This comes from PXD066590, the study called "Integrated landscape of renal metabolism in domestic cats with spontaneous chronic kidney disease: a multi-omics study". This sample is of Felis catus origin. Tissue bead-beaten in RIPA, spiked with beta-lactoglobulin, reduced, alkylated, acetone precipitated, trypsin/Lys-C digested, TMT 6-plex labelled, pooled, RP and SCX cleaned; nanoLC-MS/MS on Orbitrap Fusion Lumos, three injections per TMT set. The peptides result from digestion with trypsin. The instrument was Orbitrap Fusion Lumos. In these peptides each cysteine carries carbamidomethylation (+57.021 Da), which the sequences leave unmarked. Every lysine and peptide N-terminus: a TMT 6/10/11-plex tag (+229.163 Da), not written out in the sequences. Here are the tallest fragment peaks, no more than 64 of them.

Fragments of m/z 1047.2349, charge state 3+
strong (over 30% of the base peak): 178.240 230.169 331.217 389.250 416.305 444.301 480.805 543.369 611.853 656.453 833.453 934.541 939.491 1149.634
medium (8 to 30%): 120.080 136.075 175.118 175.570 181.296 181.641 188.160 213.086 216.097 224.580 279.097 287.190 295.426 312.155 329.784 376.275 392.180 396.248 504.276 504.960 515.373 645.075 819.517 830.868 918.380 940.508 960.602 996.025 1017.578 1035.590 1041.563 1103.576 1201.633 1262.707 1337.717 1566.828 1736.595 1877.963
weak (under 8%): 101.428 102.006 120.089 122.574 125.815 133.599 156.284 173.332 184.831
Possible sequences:
- TIVLYDTNLPDVSAADFDKVDLTR	firm
Modifications: only the fixed ones
Molecular formula: C135[13C]8H229N31[15N]2O45
Monoisotopic mass: 3138.6854 Da
Error: -0.8 ppm
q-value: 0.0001
Protein's organism: Felis catus
Observed mass: 3138.683 Da
Stretches of unproven order: P10-D11, S13-A15, F17-D18, K19-V20, L22-T23
Ion assignments: y1 at 175.12 | y3 at 389.25 | y4 at 504.28 | y6 at 960.60 | y6^2+ at 480.81 | y8^2+ at 611.85 | y9 at 1337.72 | y12 at 1566.83 | y13^2+ at 833.45 | y15 at 1877.96 | y15^2+ at 939.49 | y16^2+ at 996.03 | y18^2+ at 1103.58 | b1 at 331.22 | b2 at 444.30 | b3 at 543.37 | b4 at 656.45 | b5 at 819.52 | b6 at 934.54 | b7 at 1035.59 | b8 at 1149.63 | b9 at 1262.71 | b7-18 at 1017.58 | a2 at 416.31 | a3 at 515.37 | prec-17^3+ at 1041.56 | internal-PD at 213.09 | internal-TN at 216.10 | internal-YD at 279.10 | internal-PDV at 312.16 | internal-LYD at 392.18 | Imm-F at 120.08 | Imm-Y at 136.08 | whole tag at 230.17